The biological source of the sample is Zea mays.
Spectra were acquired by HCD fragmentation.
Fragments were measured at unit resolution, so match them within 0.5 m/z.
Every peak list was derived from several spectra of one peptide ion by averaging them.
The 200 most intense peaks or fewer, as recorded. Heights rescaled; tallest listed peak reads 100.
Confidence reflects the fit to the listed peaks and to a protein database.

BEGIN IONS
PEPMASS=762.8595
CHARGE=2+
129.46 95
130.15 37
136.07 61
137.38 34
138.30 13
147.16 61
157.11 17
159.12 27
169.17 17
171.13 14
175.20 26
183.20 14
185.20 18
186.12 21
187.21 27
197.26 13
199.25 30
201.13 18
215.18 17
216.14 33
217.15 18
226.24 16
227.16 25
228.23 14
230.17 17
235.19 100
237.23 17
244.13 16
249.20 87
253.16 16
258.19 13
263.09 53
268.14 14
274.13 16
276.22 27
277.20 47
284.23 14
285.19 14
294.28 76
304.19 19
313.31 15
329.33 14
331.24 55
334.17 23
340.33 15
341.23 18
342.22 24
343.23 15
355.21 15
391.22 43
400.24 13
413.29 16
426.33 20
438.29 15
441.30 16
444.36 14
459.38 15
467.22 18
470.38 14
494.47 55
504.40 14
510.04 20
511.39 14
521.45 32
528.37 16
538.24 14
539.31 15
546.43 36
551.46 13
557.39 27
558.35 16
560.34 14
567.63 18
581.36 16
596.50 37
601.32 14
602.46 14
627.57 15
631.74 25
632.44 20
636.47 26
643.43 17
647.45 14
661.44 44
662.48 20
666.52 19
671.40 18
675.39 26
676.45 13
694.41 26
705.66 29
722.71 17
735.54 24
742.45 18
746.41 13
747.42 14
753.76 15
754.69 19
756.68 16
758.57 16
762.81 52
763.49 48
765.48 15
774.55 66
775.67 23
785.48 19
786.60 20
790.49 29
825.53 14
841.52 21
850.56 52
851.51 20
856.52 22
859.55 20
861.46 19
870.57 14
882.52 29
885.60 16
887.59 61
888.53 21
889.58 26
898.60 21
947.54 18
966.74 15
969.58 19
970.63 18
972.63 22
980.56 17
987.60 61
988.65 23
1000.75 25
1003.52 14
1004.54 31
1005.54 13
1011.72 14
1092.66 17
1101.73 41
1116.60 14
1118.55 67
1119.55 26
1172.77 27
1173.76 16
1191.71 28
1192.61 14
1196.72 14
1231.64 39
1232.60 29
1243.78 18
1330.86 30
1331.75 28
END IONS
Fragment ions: 147.16: y1 +K; 294.28: y2 +F; 521.45: y4 +NL; 636.47: y5 +D; 735.54: y6 +V; 850.56: y7 +D; 987.60: y8 +H; 494.47: y8++; 1191.71: y10 +GF; 596.50: y10++; 263.09: b2 +DF; 334.17: b3 +A; 391.22: b4 +G; 538.24: b5 +F; 675.39: b6 +H; 790.49: b7 +D; 1004.54: b9 +VD; 1118.55: b10 +N; 1231.64: b11 +L; 276.22: y2-H2O; 504.40: y4-NH3; 969.58: y8-H2O; 1116.60: y9-H2O; 235.19: a2; 676.45: b6 isotope; 851.51: y7 isotope; 988.65: y8 isotope; 1005.54: b9 isotope; 1119.55: b10 isotope; 1192.61: y10 isotope; 1232.60: b11 isotope
Call: DFAGFHDVDNLFK (99%)
Chemical formula: C71H97N17O21; Backbone bonds with an ion: 11 of 12; Residues whose order the peaks leave open: D1-F2